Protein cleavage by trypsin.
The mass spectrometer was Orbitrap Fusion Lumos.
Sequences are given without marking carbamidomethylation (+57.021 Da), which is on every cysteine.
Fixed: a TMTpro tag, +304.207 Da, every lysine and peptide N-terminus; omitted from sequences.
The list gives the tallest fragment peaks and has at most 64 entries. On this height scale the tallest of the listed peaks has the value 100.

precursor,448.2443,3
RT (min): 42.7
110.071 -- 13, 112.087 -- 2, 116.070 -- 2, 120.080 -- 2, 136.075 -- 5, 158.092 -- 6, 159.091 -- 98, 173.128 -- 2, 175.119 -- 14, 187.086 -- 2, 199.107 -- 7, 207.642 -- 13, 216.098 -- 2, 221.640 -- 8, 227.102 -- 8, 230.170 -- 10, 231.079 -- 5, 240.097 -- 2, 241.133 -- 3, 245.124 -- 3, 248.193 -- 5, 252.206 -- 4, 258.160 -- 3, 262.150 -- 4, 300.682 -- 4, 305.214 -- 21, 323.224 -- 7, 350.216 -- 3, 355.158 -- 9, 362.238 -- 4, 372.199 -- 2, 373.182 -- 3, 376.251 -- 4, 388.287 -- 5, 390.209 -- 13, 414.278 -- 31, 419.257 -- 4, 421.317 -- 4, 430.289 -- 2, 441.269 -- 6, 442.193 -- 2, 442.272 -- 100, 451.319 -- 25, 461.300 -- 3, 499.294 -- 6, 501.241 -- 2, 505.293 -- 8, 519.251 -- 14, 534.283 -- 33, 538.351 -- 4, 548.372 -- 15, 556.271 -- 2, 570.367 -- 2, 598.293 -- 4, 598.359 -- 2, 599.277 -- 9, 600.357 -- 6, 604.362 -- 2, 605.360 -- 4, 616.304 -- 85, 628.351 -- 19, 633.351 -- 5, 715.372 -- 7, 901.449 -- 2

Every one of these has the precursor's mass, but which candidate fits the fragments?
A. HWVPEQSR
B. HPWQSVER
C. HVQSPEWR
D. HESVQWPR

Option A: HWVPEQSR. Match counts for b and y ions: 10 for A, 4 for B, 4 for C and 4 for D.

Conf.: 99%
Peak annotations: 110.071 -> Imm-H, 112.087 -> Imm-R-NH3, 158.092 -> y1-NH3, 159.091 -> Imm-W, 175.119 -> y1, 199.107 -> internal PE-CO, 216.098 -> internal QS, 221.640 -> b1^2+, 227.102 -> internal PE, 245.124 -> y2-NH3, 262.150 -> y2, 305.214 -> cleaved tag, 355.158 -> internal PEQ, 372.199 -> y3-H2O, 373.182 -> y3-NH3, 390.209 -> y3, 414.278 -> a1, 442.193 -> internal PEQS, 442.272 -> b1, 501.241 -> y4-H2O, 519.251 -> y4, 598.293 -> y5-H2O, 599.277 -> y5-NH3, 600.357 -> a2, 616.304 -> y5, 628.351 -> b2, 715.372 -> y6, 901.449 -> y7